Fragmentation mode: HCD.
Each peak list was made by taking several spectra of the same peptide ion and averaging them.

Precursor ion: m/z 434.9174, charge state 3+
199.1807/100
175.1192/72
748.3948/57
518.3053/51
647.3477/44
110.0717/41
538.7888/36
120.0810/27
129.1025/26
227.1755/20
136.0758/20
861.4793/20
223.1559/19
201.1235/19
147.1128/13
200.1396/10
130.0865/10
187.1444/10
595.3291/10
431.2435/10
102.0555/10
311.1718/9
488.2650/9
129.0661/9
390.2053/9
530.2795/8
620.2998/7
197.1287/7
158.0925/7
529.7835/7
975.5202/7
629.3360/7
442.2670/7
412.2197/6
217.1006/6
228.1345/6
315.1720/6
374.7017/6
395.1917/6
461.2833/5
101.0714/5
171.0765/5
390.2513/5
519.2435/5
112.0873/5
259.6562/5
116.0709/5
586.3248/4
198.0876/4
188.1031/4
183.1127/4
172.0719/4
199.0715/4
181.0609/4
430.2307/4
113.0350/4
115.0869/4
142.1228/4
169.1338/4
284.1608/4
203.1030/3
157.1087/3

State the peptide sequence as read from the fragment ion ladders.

Precursor (3+) at m/z 434.9174: neutral mass 1301.730 Da.

y ions: C-terminus first, starting mass water plus a proton (19.018):
y1 147.1128: +128.0950 = K
y(n) 461.2833: +314.1705 = maybe K + W; order not shown
y(n) 518.3053: +57.0220 = G
y(n) 647.3477: +129.0424 = E
y(n) 748.3948: +101.0471 = T
y(n) 861.4793: +113.0845 = L/I
y(n) 975.5202: +114.0409 = N
Taking the last y ion from MH+ leaves 327.22 = a gap that this step does not resolve

From a start of one proton (1.007), the b ions read from the N-terminal end:
b2 227.1755: +226.1682 = a mass that would fit L/I + L/I
b4 442.2670: +215.0915 = maybe N + T, or Q + S; order not shown

b 227.1755 plus y 975.5202 differs from the neutral mass plus two protons by 101.05 = T

Putting the steps together: [226.1682]TNLTEG[314.1705]K. This is not a full sequence. Leu and Ile weigh the same, so both are written L.

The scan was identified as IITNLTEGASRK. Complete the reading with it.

226.1682 Da is II, whose residues add up to 226.168.
314.1705 Da is ASR, whose residues add up to 314.170.
Total: 1301.730 Da calculated, 1301.730 Da from the precursor.

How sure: 99%
Peaks accounted for: 101.0714 internal GA-CO, 102.0555 E immonium, 112.0873 R-NH3 immonium, 129.0661 internal GA, 129.1025 y1-H2O, 130.0865 y1-NH3, 147.1128 y1, 199.1807 a2, 200.1396 internal NL-CO, 227.1755 b2, 228.1345 internal NL, 259.6562 y5^2, 315.1720 y6-H2O^2, 374.7017 y7^2, 430.2307 internal TNLT, 431.2435 y8^2, 442.2670 b4, 461.2833 y4, 488.2650 y9^2, 518.3053 y5, 529.7835 y10-H2O^2, 530.2795 y10-NH3^2, 538.7888 y10^2, 586.3248 y11-H2O^2, 595.3291 y11^2, 629.3360 y6-H2O, 647.3477 y6, 748.3948 y7, 861.4793 y8, 975.5202 y9